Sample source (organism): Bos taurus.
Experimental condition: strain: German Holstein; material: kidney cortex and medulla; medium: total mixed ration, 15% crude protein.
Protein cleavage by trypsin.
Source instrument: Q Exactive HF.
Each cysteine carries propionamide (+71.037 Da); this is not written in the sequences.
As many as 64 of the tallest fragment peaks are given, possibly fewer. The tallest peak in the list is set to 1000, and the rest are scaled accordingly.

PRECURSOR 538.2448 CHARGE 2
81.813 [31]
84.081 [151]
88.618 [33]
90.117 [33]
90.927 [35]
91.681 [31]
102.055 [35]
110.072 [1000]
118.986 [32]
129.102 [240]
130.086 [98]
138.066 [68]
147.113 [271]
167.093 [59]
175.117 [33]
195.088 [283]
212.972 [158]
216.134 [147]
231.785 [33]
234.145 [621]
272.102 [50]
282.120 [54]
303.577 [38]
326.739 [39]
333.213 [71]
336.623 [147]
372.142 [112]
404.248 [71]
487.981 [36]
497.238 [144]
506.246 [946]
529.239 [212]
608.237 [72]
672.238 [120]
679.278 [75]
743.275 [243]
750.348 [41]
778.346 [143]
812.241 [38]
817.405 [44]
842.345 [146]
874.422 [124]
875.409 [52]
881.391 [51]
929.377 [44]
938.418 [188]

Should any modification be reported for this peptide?
Yes. Reportable: oxidation on M5.

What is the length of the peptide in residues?
10 amino acid residues.

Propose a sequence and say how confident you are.
#1 HGSNM[Oxidation]EAVSK (secure, 99%)

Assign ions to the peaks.
147.113 = y1 | 234.145 = y2 | 333.213 = y3 | 404.248 = y4 | 938.418 = y9 | 195.088 = b2 | 282.120 = b3 | 272.102 = b5^2 | 672.238 = b6 | 336.623 = b6^2 | 743.275 = b7 | 372.142 = b7^2 | 842.345 = b8 | 929.377 = b9 | 129.102 = y1-H2O | 130.086 = y1-NH3 | 216.134 = y2-H2O | 817.405 = y8-CH4SO | 874.422 = y9-CH4SO | 608.237 = b6-CH4SO | 679.278 = b7-CH4SO | 778.346 = b8-CH4SO | 167.093 = a2 | 506.246 = precursor-CH4SO^2 | 529.239 = precursor-H2O^2 | 84.081 = immonium K-NH3 | 102.055 = immonium E | 110.072 = immonium H

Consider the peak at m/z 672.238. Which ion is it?
Identity of m/z 672.238: b6 - the first 6 residues (HGSNME), charge 1+.